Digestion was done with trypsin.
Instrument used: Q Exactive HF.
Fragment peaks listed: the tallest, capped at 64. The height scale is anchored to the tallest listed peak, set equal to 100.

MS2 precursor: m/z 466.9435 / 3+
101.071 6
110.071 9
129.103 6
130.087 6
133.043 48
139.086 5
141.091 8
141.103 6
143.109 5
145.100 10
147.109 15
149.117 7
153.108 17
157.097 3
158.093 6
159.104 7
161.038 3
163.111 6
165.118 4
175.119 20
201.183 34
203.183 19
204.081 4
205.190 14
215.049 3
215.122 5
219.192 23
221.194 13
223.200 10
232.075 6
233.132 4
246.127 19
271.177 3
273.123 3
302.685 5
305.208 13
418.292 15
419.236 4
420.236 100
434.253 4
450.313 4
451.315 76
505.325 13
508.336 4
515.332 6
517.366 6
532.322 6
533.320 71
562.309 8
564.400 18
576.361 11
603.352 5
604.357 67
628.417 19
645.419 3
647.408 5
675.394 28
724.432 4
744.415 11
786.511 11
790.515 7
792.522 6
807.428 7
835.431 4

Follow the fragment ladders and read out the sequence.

The precursor m/z of 466.9435 at charge 3+ translates to a neutral mass of 1397.809 Da.

The y ions, taken from the C-terminus, build up from water plus a proton (19.018):
y1 451.315: +432.297 = K(+304.21)
y2 564.400: +113.085 = L/I
y3 724.432: +160.032 = C(+57.02)
Delta mass, final y ion to intact peptide (MH+): 674.38 = a stretch that the mass alone does not identify

Start at 1.007 (a proton) and follow the b series from the N-terminus:
b1 420.236: +419.229 = D with the terminal +304.21
b2 533.320: +113.084 = L/I
b3 604.357: +71.037 = A
b4 675.394: +71.037 = A
b5 835.431: +160.037 = C(+57.02)
Last b ion to MH+ minus water: 545.37 = a gap, perhaps K(+304.21) + L/I

The sequence assigned to this spectrum is (+304.21)-DLAAC(+57.02)IK(+304.21), and its computed mass is 1397.816 Da. Note that the steps do not separate L from I.

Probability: 0.99
Annotation: y1 451.315 | y2 564.400 | y3 724.432 | b1 420.236 | b2 533.320 | b3 604.357 | b4 675.394 | b5 835.431 | a2 505.325 | a3 576.361 | a5 807.428 | int. AC(+57.02)-CO 204.081 | int. AC(+57.02) 232.075 | immonium C(cam) 133.043 | whole tag 305.208